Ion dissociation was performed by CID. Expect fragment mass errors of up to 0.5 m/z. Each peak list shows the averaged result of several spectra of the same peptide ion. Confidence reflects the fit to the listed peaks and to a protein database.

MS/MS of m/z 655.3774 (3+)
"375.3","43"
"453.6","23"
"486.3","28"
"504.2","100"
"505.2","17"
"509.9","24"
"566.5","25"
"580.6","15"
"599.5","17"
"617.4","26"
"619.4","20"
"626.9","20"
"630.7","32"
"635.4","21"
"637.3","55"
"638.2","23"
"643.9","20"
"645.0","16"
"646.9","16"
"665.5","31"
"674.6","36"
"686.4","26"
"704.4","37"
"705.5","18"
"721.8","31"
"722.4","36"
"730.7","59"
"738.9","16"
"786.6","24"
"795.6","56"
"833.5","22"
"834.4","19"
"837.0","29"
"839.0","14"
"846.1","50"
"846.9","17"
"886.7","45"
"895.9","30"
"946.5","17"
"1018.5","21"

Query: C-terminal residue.
Arginine, written R.

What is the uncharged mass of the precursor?
Neutral mass: 1963.110 Da; formula: (m/z − 1.00728) × 3.

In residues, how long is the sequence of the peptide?
Its length is 19 residues.

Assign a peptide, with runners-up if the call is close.
LAHGGAIATLLIESLETVR
How sure: 99%
Lower-ranked matches: -

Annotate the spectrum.
375.3  y3+
453.6  b10++
486.3  y4-H2O+
504.2  y4+
505.2  y4+ isotope
509.9  b11++
566.5  b12++
617.4  y5+
630.7  b13++
637.3  y11++
665.5  b14-H2O++
674.6  b14++
686.4  y6-H2O+
704.4  y6+
705.5  y6+ isotope
786.6  b16-H2O++
795.6  b16++
833.5  y7+
837.0  b17-H2O++
846.1  b17++
886.7  b18-H2O++
946.5  y8+
1018.5  b11+

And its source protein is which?
Uncharacterized protein C3A12.08 (SPAC3A12.08, P87124), residues 125 to 143.